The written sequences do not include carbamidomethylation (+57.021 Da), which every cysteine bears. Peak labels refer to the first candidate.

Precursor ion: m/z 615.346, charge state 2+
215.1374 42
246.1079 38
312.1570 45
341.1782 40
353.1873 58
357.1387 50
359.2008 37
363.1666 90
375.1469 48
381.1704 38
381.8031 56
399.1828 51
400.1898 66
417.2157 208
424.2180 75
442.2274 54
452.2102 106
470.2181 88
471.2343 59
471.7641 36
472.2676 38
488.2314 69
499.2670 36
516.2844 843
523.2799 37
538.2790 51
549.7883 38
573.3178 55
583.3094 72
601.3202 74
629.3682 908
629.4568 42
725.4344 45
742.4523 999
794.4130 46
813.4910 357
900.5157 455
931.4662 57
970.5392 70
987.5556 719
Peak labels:
417.2157: y3
516.2844: y4
629.3682: y5
742.4523: y6
813.4910: y7
900.5157: y8
987.5556: y9
488.2314: b5
601.3202: b6
400.1898: y3-NH3
499.2670: y4-NH3
725.4344: y6-NH3
970.5392: y9-NH3
312.1570: b3-H2O
399.1828: b4-H2O
470.2181: b5-H2O
583.3094: b6-H2O
215.1374: a2
573.3178: a6
246.1079: internal SSA
Candidates, best first:
- ELSSALIVNQR | 0.99
Modified residues: none; Calculated monoisotopic mass: 1228.6776 Da; Backbone bonds with an ion: 7 of 10; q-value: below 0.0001; Stretches of unproven order: E1-L2, N9-R11

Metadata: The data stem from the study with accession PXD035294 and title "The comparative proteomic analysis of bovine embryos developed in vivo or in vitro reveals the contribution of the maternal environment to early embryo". Source organism: Bos taurus. Proteins were subjected to digestion with trypsin. Data were collected on timsTOF.